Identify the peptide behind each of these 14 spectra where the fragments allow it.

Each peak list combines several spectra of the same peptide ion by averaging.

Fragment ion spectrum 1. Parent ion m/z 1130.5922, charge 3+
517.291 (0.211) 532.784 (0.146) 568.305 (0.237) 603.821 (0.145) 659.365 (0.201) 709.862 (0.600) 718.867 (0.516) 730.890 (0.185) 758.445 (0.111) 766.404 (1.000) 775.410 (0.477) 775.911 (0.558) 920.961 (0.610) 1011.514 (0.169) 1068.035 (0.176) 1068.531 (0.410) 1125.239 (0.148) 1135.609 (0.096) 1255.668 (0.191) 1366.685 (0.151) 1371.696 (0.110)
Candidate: ALRPAEAAAAAAAAETLPMELDPSEALVAAAVEAK
Match confidence: 90%
Fragment assignments:
517.291 (0.211)(y5) 532.784 (0.146)(b12 2+) 568.305 (0.237)(b13 2+) 603.821 (0.145)(b14 2+) 659.365 (0.201)(y7) 709.862 (0.600)(b16-H2O 2+) 718.867 (0.516)(b16 2+) 730.890 (0.185)(?) 758.445 (0.111)(y8) 766.404 (1.000)(b17-H2O 2+) 775.410 (0.477)(b17 2+) 775.911 (0.558)(b17 2+ M+1) 920.961 (0.610)(y18 2+) 1011.514 (0.169)(?) 1068.035 (0.176)(b22 2+) 1068.531 (0.410)(b22 2+ M+1) 1125.239 (0.148)(?) 1135.609 (0.096)(b13) 1255.668 (0.191)(y13) 1366.685 (0.151)(?) 1371.696 (0.110)(?)

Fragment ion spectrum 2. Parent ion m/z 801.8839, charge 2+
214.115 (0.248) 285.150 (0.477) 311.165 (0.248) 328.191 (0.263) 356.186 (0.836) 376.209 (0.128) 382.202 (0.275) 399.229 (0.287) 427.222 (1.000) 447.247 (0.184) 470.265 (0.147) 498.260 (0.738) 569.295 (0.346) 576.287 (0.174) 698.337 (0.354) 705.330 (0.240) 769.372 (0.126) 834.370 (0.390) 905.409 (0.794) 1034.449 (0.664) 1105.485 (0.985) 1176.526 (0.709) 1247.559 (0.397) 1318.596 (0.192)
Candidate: AAAAAAAAEAEEEAASAK
Match confidence: 99%
Fragment assignments:
214.115 (0.248)(b3) 285.150 (0.477)(b4) 311.165 (0.248)(?) 328.191 (0.263)(a5) 356.186 (0.836)(b5) 376.209 (0.128)(y4) 382.202 (0.275)(?) 399.229 (0.287)(a6) 427.222 (1.000)(b6) 447.247 (0.184)(y5) 470.265 (0.147)(a7) 498.260 (0.738)(b7) 569.295 (0.346)(b8) 576.287 (0.174)(y6) 698.337 (0.354)(b9) 705.330 (0.240)(y7) 769.372 (0.126)(b10) 834.370 (0.390)(y8) 905.409 (0.794)(y9) 1034.449 (0.664)(y10) 1105.485 (0.985)(y11) 1176.526 (0.709)(y12) 1247.559 (0.397)(y13) 1318.596 (0.192)(y14)

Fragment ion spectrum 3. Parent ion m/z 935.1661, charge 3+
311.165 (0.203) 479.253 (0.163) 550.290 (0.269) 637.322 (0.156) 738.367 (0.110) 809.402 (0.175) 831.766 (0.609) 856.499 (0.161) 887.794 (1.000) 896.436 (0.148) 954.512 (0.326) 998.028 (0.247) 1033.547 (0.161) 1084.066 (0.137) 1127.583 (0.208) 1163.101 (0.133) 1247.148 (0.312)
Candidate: AAPAPAASTASPESPASGAVAGKPTVLVAEK
Match confidence: 90%
Fragment assignments:
311.165 (0.203)(b4) 479.253 (0.163)(b6) 550.290 (0.269)(b7) 637.322 (0.156)(b8) 738.367 (0.110)(b9) 809.402 (0.175)(b10) 831.766 (0.609)(?) 856.499 (0.161)(y8) 887.794 (1.000)(y29 3+) 896.436 (0.148)(b11) 954.512 (0.326)(y20 2+) 998.028 (0.247)(y21 2+) 1033.547 (0.161)(y22 2+) 1084.066 (0.137)(y23 2+) 1127.583 (0.208)(y24 2+) 1163.101 (0.133)(y25 2+) 1247.148 (0.312)(y27 2+)

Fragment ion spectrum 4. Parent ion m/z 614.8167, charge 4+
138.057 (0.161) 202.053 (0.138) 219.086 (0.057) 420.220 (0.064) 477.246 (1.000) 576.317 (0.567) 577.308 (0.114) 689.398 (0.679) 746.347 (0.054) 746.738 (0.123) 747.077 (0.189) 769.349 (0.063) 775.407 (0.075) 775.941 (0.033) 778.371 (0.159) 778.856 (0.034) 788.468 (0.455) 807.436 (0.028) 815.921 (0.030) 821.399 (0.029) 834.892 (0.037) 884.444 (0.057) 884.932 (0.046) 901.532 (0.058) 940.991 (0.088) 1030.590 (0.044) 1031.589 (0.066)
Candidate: AM[+15.9949]EDAGLEKSQIHEIVLVGGSTR
Match confidence: 90%
Fragment assignments:
138.057 (0.161)(?) 202.053 (0.138)(?) 219.086 (0.057)(b2) 420.220 (0.064)(y4) 477.246 (1.000)(y5) 576.317 (0.567)(y6) 577.308 (0.114)(?) 689.398 (0.679)(y7) 746.347 (0.054)(?) 746.738 (0.123)(y21 3+) 747.077 (0.189)(y21 3+ M+1) 769.349 (0.063)(b14-H2O 2+) 775.407 (0.075)(?) 775.941 (0.033)(?) 778.371 (0.159)(b14 2+) 778.856 (0.034)(?) 788.468 (0.455)(y8) 807.436 (0.028)(?) 815.921 (0.030)(?) 821.399 (0.029)(?) 834.892 (0.037)(b15 2+) 884.444 (0.057)(b16 2+) 884.932 (0.046)(b16 2+ M+1) 901.532 (0.058)(y9) 940.991 (0.088)(b17 2+) 1030.590 (0.044)(y10) 1031.589 (0.066)(?)

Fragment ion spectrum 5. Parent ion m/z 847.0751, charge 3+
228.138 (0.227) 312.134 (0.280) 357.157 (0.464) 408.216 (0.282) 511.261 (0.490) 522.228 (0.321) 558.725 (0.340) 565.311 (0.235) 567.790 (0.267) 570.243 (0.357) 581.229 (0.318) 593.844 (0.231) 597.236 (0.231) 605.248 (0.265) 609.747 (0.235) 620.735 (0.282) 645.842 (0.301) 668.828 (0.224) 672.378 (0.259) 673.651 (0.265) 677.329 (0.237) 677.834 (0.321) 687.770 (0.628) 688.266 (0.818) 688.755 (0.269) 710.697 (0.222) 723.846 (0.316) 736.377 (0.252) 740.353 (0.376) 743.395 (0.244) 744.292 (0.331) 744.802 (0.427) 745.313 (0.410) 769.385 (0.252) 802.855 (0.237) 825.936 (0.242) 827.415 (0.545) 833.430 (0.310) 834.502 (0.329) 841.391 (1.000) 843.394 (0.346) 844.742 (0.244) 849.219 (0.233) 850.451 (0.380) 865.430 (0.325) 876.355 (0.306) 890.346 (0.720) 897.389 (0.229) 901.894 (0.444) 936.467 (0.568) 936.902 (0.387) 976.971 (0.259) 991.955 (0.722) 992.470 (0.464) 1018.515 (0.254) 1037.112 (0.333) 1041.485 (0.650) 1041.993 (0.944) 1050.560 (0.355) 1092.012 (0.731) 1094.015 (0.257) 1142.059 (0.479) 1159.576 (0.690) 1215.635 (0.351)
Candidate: C[+57.0215]PVTVC[+57.0215]GDIHGQFYDLIELFR
Match confidence: 90%
Fragment assignments:
228.138 (0.227)(?) 312.134 (0.280)(?) 357.157 (0.464)(b3) 408.216 (0.282)(?) 511.261 (0.490)(?) 522.228 (0.321)(?) 558.725 (0.340)(?) 565.311 (0.235)(?) 567.790 (0.267)(?) 570.243 (0.357)(b10 2+) 581.229 (0.318)(?) 593.844 (0.231)(?) 597.236 (0.231)(?) 605.248 (0.265)(?) 609.747 (0.235)(?) 620.735 (0.282)(?) 645.842 (0.301)(?) 668.828 (0.224)(?) 672.378 (0.259)(?) 673.651 (0.265)(?) 677.329 (0.237)(?) 677.834 (0.321)(?) 687.770 (0.628)(?) 688.266 (0.818)(?) 688.755 (0.269)(?) 710.697 (0.222)(?) 723.846 (0.316)(?) 736.377 (0.252)(?) 740.353 (0.376)(?) 743.395 (0.244)(?) 744.292 (0.331)(?) 744.802 (0.427)(?) 745.313 (0.410)(?) 769.385 (0.252)(y12 2+) 802.855 (0.237)(?) 825.936 (0.242)(y13 2+) 827.415 (0.545)(?) 833.430 (0.310)(?) 834.502 (0.329)(?) 841.391 (1.000)(p-NH3 3+) 843.394 (0.346)(?) 844.742 (0.244)(?) 849.219 (0.233)(?) 850.451 (0.380)(?) 865.430 (0.325)(?) 876.355 (0.306)(?) 890.346 (0.720)(?) 897.389 (0.229)(?) 901.894 (0.444)(?) 936.467 (0.568)(?) 936.902 (0.387)(?) 976.971 (0.259)(?) 991.955 (0.722)(y16 2+) 992.470 (0.464)(y16 2+ M+1) 1018.515 (0.254)(?) 1037.112 (0.333)(?) 1041.485 (0.650)(y17 2+) 1041.993 (0.944)(y17 2+ M+1) 1050.560 (0.355)(y8-H2O) 1092.012 (0.731)(y18 2+) 1094.015 (0.257)(?) 1142.059 (0.479)(?) 1159.576 (0.690)(?) 1215.635 (0.351)(y9)

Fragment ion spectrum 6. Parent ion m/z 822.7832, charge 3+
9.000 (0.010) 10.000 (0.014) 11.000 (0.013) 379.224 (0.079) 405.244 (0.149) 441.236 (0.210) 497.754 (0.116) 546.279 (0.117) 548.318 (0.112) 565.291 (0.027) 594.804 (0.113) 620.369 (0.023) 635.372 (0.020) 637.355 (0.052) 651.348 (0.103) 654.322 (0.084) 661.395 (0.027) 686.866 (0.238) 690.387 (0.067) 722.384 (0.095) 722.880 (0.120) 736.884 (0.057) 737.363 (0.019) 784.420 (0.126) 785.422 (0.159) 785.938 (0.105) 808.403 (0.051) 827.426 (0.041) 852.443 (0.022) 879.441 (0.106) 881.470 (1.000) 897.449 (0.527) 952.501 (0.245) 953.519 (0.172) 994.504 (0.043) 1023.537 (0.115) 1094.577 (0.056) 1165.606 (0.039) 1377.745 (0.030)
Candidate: APAVDTVTAAPPPLAAAAPPAATTAPR
Match confidence: 90%
Fragment assignments:
9.000 (0.010)(?) 10.000 (0.014)(?) 11.000 (0.013)(?) 379.224 (0.079)(internal PPLA) 405.244 (0.149)(internal PPPL) 441.236 (0.210)(y9 2+) 497.754 (0.116)(?) 546.279 (0.117)(?) 548.318 (0.112)(?) 565.291 (0.027)(?) 594.804 (0.113)(?) 620.369 (0.023)(?) 635.372 (0.020)(?) 637.355 (0.052)(?) 651.348 (0.103)(?) 654.322 (0.084)(b7) 661.395 (0.027)(?) 686.866 (0.238)(?) 690.387 (0.067)(?) 722.384 (0.095)(?) 722.880 (0.120)(?) 736.884 (0.057)(y16 2+) 737.363 (0.019)(b8-H2O) 784.420 (0.126)(y8) 785.422 (0.159)(y17 2+) 785.938 (0.105)(?) 808.403 (0.051)(b9-H2O) 827.426 (0.041)(?) 852.443 (0.022)(?) 879.441 (0.106)(b10-H2O) 881.470 (1.000)(y9) 897.449 (0.527)(b10) 952.501 (0.245)(y10) 953.519 (0.172)(y10 M+1) 994.504 (0.043)(b11) 1023.537 (0.115)(y11) 1094.577 (0.056)(y12) 1165.606 (0.039)(y13) 1377.745 (0.030)(?)

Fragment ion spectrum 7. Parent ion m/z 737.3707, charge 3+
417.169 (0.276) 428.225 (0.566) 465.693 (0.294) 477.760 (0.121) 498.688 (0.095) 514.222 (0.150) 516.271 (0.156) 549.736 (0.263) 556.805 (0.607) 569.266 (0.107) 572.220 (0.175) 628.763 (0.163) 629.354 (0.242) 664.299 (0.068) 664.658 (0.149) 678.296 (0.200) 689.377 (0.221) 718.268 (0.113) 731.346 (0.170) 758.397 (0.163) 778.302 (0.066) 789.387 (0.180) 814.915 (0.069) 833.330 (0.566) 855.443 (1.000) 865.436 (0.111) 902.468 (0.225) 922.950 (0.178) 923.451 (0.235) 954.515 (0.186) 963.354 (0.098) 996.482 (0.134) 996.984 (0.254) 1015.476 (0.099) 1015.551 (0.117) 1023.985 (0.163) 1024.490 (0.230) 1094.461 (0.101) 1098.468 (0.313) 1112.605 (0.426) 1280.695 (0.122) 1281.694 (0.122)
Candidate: DRDYADPPPAPLIDIDELGK
Match confidence: 90%
Fragment assignments:
417.169 (0.276)(b7 2+) 428.225 (0.566)(?) 465.693 (0.294)(b8 2+) 477.760 (0.121)(?) 498.688 (0.095)(?) 514.222 (0.150)(b9 2+) 516.271 (0.156)(?) 549.736 (0.263)(b10 2+) 556.805 (0.607)(y10 2+) 569.266 (0.107)(?) 572.220 (0.175)(?) 628.763 (0.163)(?) 629.354 (0.242)(?) 664.299 (0.068)(?) 664.658 (0.149)(?) 678.296 (0.200)(?) 689.377 (0.221)(y13 2+) 718.268 (0.113)(b6-H2O) 731.346 (0.170)(?) 758.397 (0.163)(?) 778.302 (0.066)(?) 789.387 (0.180)(y7) 814.915 (0.069)(?) 833.330 (0.566)(b7) 855.443 (1.000)(?) 865.436 (0.111)(?) 902.468 (0.225)(y8) 922.950 (0.178)(?) 923.451 (0.235)(?) 954.515 (0.186)(?) 963.354 (0.098)(?) 996.482 (0.134)(?) 996.984 (0.254)(?) 1015.476 (0.099)(?) 1015.551 (0.117)(y9) 1023.985 (0.163)(?) 1024.490 (0.230)(?) 1094.461 (0.101)(?) 1098.468 (0.313)(b10) 1112.605 (0.426)(y10) 1280.695 (0.122)(y12) 1281.694 (0.122)(y12 M+1)

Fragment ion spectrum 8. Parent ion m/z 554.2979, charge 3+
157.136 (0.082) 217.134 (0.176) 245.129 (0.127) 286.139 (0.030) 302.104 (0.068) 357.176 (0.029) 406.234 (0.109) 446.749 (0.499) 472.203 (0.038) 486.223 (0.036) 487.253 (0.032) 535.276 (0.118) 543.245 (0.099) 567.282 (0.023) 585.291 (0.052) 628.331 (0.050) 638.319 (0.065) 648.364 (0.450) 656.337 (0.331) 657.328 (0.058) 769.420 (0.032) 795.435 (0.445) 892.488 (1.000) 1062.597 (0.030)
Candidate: ALADDIGIPFLETSAK
Match confidence: 99%
Fragment assignments:
157.136 (0.082)(a2) 217.134 (0.176)(internal PF-CO) 245.129 (0.127)(internal PF) 286.139 (0.030)(internal DIG) 302.104 (0.068)(internal ADD) 357.176 (0.029)(?) 406.234 (0.109)(y4) 446.749 (0.499)(y8 2+) 472.203 (0.038)(?) 486.223 (0.036)(b5) 487.253 (0.032)(internal PFLE) 535.276 (0.118)(y5) 543.245 (0.099)(?) 567.282 (0.023)(?) 585.291 (0.052)(?) 628.331 (0.050)(a7) 638.319 (0.065)(b7-H2O) 648.364 (0.450)(y6) 656.337 (0.331)(b7) 657.328 (0.058)(?) 769.420 (0.032)(b8) 795.435 (0.445)(y7) 892.488 (1.000)(y8) 1062.597 (0.030)(y10)

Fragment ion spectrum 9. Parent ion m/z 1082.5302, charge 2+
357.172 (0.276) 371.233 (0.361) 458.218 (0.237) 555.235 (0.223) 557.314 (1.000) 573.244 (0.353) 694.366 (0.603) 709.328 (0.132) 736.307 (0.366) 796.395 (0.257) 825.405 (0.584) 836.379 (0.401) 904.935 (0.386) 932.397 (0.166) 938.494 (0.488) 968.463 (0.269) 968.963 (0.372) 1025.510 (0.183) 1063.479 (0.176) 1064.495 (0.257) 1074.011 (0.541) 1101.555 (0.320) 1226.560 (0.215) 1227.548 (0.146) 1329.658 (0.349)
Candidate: DLQTDYVDLYLMHWPVR
Match confidence: 99%
Fragment assignments:
357.172 (0.276)(b3) 371.233 (0.361)(y3) 458.218 (0.237)(b4) 555.235 (0.223)(b5-H2O) 557.314 (1.000)(y4) 573.244 (0.353)(b5) 694.366 (0.603)(y5) 709.328 (0.132)(?) 736.307 (0.366)(b6) 796.395 (0.257)(y12 2+) 825.405 (0.584)(y6) 836.379 (0.401)(?) 904.935 (0.386)(?) 932.397 (0.166)(b8-H2O) 938.494 (0.488)(y7) 968.463 (0.269)(y15 2+) 968.963 (0.372)(y15 2+ M+1) 1025.510 (0.183)(?) 1063.479 (0.176)(b9) 1064.495 (0.257)(?) 1074.011 (0.541)(p-NH3 2+) 1101.555 (0.320)(y8) 1226.560 (0.215)(b10) 1227.548 (0.146)(b10 M+1) 1329.658 (0.349)(y10)

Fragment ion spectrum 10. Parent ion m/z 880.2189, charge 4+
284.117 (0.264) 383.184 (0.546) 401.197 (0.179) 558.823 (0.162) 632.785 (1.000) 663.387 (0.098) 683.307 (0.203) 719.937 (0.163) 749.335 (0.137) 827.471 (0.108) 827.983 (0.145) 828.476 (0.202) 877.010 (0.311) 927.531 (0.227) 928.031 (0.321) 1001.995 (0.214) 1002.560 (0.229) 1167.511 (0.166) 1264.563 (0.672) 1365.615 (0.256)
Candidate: DVSVPVVGGHAGITILPLLSQVTPPSSFTQDETR
Match confidence: 60%
Other possibilities: something else - 40%
Fragment assignments:
284.117 (0.264)(b3-H2O) 383.184 (0.546)(b4-H2O) 401.197 (0.179)(b4) 558.823 (0.162)(?) 632.785 (1.000)(y11 2+) 663.387 (0.098)(?) 683.307 (0.203)(y12 2+) 719.937 (0.163)(?) 749.335 (0.137)(y6) 827.471 (0.108)(?) 827.983 (0.145)(?) 828.476 (0.202)(?) 877.010 (0.311)(?) 927.531 (0.227)(?) 928.031 (0.321)(?) 1001.995 (0.214)(y18 2+) 1002.560 (0.229)(?) 1167.511 (0.166)(y10) 1264.563 (0.672)(y11) 1365.615 (0.256)(y12)

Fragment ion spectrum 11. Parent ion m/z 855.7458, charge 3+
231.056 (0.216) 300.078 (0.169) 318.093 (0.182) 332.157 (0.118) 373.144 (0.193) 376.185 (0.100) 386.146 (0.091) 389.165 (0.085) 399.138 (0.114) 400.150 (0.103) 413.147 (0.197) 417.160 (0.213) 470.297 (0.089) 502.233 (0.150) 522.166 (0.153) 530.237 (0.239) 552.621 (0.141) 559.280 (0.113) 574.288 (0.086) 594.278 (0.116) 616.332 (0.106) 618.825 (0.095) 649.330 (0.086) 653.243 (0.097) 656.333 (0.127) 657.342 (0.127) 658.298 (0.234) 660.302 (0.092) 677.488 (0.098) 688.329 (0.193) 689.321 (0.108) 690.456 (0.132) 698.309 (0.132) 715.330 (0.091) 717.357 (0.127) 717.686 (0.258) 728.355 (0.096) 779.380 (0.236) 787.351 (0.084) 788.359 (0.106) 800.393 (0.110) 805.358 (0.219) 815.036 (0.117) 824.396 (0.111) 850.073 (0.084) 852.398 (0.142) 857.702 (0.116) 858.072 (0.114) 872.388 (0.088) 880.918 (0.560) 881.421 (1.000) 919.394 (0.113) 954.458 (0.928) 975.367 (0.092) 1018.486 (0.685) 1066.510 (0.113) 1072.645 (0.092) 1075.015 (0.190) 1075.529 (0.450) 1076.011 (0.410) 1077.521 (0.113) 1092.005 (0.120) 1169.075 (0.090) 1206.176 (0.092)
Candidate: DDSVLQFGGGTLGHPWGNAPGAAANR
Match confidence: 90%
Fragment assignments:
231.056 (0.216)(b2) 300.078 (0.169)(b3-H2O) 318.093 (0.182)(b3) 332.157 (0.118)(?) 373.144 (0.193)(?) 376.185 (0.100)(?) 386.146 (0.091)(?) 389.165 (0.085)(a4) 399.138 (0.114)(b4-H2O) 400.150 (0.103)(?) 413.147 (0.197)(?) 417.160 (0.213)(b4) 470.297 (0.089)(?) 502.233 (0.150)(?) 522.166 (0.153)(?) 530.237 (0.239)(b5) 552.621 (0.141)(?) 559.280 (0.113)(y6) 574.288 (0.086)(?) 594.278 (0.116)(?) 616.332 (0.106)(?) 618.825 (0.095)(?) 649.330 (0.086)(?) 653.243 (0.097)(?) 656.333 (0.127)(y7) 657.342 (0.127)(?) 658.298 (0.234)(b6) 660.302 (0.092)(?) 677.488 (0.098)(?) 688.329 (0.193)(y14 2+) 689.321 (0.108)(?) 690.456 (0.132)(?) 698.309 (0.132)(?) 715.330 (0.091)(?) 717.357 (0.127)(?) 717.686 (0.258)(?) 728.355 (0.096)(?) 779.380 (0.236)(?) 787.351 (0.084)(b7-H2O) 788.359 (0.106)(b7-NH3) 800.393 (0.110)(?) 805.358 (0.219)(b7) 815.036 (0.117)(?) 824.396 (0.111)(y9-NH3) 850.073 (0.084)(p-NH3 3+) 852.398 (0.142)(y18 2+) 857.702 (0.116)(?) 858.072 (0.114)(?) 872.388 (0.088)(y19-NH3 2+) 880.918 (0.560)(y19 2+) 881.421 (1.000)(y10-NH3) 919.394 (0.113)(b9) 954.458 (0.928)(y20 2+) 975.367 (0.092)(?) 1018.486 (0.685)(y21 2+) 1066.510 (0.113)(y22-NH3 2+) 1072.645 (0.092)(?) 1075.015 (0.190)(y22 2+) 1075.529 (0.450)(y22 2+ M+1) 1076.011 (0.410)(?) 1077.521 (0.113)(?) 1092.005 (0.120)(?) 1169.075 (0.090)(?) 1206.176 (0.092)(?)

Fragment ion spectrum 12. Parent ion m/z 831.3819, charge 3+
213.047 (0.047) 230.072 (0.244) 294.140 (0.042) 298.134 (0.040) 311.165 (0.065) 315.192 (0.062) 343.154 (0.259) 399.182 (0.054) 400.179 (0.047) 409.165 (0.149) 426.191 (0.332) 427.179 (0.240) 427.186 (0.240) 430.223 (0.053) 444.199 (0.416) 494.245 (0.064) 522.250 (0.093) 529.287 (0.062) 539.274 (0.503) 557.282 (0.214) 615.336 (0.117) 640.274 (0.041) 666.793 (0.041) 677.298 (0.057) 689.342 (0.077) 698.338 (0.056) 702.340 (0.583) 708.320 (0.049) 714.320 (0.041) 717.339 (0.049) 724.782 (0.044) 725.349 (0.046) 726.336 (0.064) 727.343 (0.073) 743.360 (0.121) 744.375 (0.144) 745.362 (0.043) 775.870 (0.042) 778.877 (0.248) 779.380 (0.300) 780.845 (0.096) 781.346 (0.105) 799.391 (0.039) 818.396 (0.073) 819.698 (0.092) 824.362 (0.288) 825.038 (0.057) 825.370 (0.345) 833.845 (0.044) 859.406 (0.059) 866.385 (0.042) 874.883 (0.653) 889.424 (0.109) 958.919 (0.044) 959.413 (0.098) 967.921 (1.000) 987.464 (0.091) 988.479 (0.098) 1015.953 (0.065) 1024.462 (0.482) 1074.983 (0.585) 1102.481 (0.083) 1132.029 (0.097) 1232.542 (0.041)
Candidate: DN[+0.9840]LTLWTSDLTEDGADEGKDAPK
Match confidence: 99%
Fragment assignments:
213.047 (0.047)(b2-H2O) 230.072 (0.244)(?) 294.140 (0.042)(?) 298.134 (0.040)(?) 311.165 (0.065)(?) 315.192 (0.062)(y3) 343.154 (0.259)(?) 399.182 (0.054)(?) 400.179 (0.047)(?) 409.165 (0.149)(?) 426.191 (0.332)(?) 427.179 (0.240)(b4-H2O) 427.186 (0.240)(?) 430.223 (0.053)(y4) 444.199 (0.416)(?) 494.245 (0.064)(?) 522.250 (0.093)(?) 529.287 (0.062)(?) 539.274 (0.503)(?) 557.282 (0.214)(?) 615.336 (0.117)(y6) 640.274 (0.041)(?) 666.793 (0.041)(y13 2+) 677.298 (0.057)(?) 689.342 (0.077)(?) 698.338 (0.056)(?) 702.340 (0.583)(?) 708.320 (0.049)(?) 714.320 (0.041)(y14-H2O 2+) 717.339 (0.049)(?) 724.782 (0.044)(?) 725.349 (0.046)(?) 726.336 (0.064)(b6-H2O) 727.343 (0.073)(?) 743.360 (0.121)(?) 744.375 (0.144)(?) 745.362 (0.043)(?) 775.870 (0.042)(?) 778.877 (0.248)(?) 779.380 (0.300)(?) 780.845 (0.096)(y15 2+) 781.346 (0.105)(y15 2+ M+1) 799.391 (0.039)(?) 818.396 (0.073)(?) 819.698 (0.092)(?) 824.362 (0.288)(y16 2+) 825.038 (0.057)(?) 825.370 (0.345)(p-H2O 3+) 833.845 (0.044)(?) 859.406 (0.059)(y8) 866.385 (0.042)(y17-NH3 2+) 874.883 (0.653)(y17 2+) 889.424 (0.109)(?) 958.919 (0.044)(y18-H2O 2+) 959.413 (0.098)(y18-NH3 2+) 967.921 (1.000)(y18 2+) 987.464 (0.091)(y10) 988.479 (0.098)(y10 M+1) 1015.953 (0.065)(y19-NH3 2+) 1024.462 (0.482)(y19 2+) 1074.983 (0.585)(y20 2+) 1102.481 (0.083)(y11) 1132.029 (0.097)(?) 1232.542 (0.041)(?)

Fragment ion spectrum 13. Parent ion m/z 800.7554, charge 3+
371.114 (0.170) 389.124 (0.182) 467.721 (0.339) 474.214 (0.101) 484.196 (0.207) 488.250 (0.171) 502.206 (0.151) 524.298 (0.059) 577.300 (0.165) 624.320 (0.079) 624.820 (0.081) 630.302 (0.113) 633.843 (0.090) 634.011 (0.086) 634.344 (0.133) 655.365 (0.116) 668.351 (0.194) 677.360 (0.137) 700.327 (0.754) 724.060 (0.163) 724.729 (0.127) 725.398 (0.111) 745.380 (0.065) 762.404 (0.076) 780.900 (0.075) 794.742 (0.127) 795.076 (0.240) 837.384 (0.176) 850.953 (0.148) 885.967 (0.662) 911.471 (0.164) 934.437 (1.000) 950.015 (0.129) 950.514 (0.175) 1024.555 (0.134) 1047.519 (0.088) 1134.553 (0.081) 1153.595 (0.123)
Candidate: DDGTLKPLAIELSLPHPDGQQR
Match confidence: 99%
Fragment assignments:
371.114 (0.170)(b4-H2O) 389.124 (0.182)(b4) 467.721 (0.339)(y8 2+) 474.214 (0.101)(a5) 484.196 (0.207)(b5-H2O) 488.250 (0.171)(y4) 502.206 (0.151)(b5) 524.298 (0.059)(internal PLAIE) 577.300 (0.165)(b11 2+) 624.320 (0.079)(y11 2+) 624.820 (0.081)(y11 2+ M+1) 630.302 (0.113)(b6) 633.843 (0.090)(b12 2+) 634.011 (0.086)(?) 634.344 (0.133)(b12 2+ M+1) 655.365 (0.116)(?) 668.351 (0.194)(b13-H2O 2+) 677.360 (0.137)(b13 2+) 700.327 (0.754)(y6) 724.060 (0.163)(y20 3+) 724.729 (0.127)(?) 725.398 (0.111)(?) 745.380 (0.065)(y13 2+) 762.404 (0.076)(y21 3+) 780.900 (0.075)(y14 2+) 794.742 (0.127)(p-H2O 3+) 795.076 (0.240)(p-NH3 3+) 837.384 (0.176)(y7) 850.953 (0.148)(b16 2+) 885.967 (0.662)(y16 2+) 911.471 (0.164)(b9) 934.437 (1.000)(y8) 950.015 (0.129)(y17 2+) 950.514 (0.175)(y17 2+ M+1) 1024.555 (0.134)(b10) 1047.519 (0.088)(y9) 1134.553 (0.081)(y10) 1153.595 (0.123)(b11)

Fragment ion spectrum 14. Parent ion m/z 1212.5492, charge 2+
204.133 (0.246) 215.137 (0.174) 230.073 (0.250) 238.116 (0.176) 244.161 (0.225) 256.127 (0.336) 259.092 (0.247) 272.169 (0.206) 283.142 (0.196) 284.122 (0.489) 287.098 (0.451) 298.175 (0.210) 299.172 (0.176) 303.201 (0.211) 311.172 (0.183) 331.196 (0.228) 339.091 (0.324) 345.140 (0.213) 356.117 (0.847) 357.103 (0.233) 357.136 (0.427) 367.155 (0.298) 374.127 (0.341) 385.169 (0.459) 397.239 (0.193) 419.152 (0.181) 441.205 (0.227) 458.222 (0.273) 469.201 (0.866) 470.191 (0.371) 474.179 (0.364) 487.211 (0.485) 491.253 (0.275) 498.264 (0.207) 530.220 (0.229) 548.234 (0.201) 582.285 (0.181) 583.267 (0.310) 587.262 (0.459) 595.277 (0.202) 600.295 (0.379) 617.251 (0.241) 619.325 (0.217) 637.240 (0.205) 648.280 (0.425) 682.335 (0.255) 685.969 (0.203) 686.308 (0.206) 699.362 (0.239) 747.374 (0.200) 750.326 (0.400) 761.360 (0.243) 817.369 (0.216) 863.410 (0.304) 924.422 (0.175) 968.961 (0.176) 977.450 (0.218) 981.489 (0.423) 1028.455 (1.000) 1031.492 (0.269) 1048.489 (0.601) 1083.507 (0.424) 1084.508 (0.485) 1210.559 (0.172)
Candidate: DNGSIIVYDSAYAMYISDDSPK
Match confidence: 99%
Fragment assignments:
204.133 (0.246)(?) 215.137 (0.174)(?) 230.073 (0.250)(b2) 238.116 (0.176)(?) 244.161 (0.225)(y2) 256.127 (0.336)(?) 259.092 (0.247)(?) 272.169 (0.206)(?) 283.142 (0.196)(?) 284.122 (0.489)(?) 287.098 (0.451)(b3) 298.175 (0.210)(?) 299.172 (0.176)(?) 303.201 (0.211)(?) 311.172 (0.183)(?) 331.196 (0.228)(y3) 339.091 (0.324)(?) 345.140 (0.213)(?) 356.117 (0.847)(b4-H2O) 357.103 (0.233)(b4-NH3) 357.136 (0.427)(?) 367.155 (0.298)(?) 374.127 (0.341)(b4) 385.169 (0.459)(?) 397.239 (0.193)(?) 419.152 (0.181)(?) 441.205 (0.227)(?) 458.222 (0.273)(?) 469.201 (0.866)(b5-H2O) 470.191 (0.371)(b5-NH3) 474.179 (0.364)(?) 487.211 (0.485)(b5) 491.253 (0.275)(internal IVYD) 498.264 (0.207)(?) 530.220 (0.229)(?) 548.234 (0.201)(?) 582.285 (0.181)(b6-H2O) 583.267 (0.310)(b6-NH3) 587.262 (0.459)(?) 595.277 (0.202)(?) 600.295 (0.379)(b6) 617.251 (0.241)(?) 619.325 (0.217)(?) 637.240 (0.205)(?) 648.280 (0.425)(y6) 682.335 (0.255)(b7-NH3) 685.969 (0.203)(?) 686.308 (0.206)(?) 699.362 (0.239)(b7) 747.374 (0.200)(?) 750.326 (0.400)(?) 761.360 (0.243)(y7) 817.369 (0.216)(?) 863.410 (0.304)(?) 924.422 (0.175)(y8) 968.961 (0.176)(?) 977.450 (0.218)(b9) 981.489 (0.423)(?) 1028.455 (1.000)(?) 1031.492 (0.269)(?) 1048.489 (0.601)(?) 1083.507 (0.424)(?) 1084.508 (0.485)(?) 1210.559 (0.172)(?)

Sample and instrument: Organism of origin: Zea mays. For these spectra the fragmentation method was CID.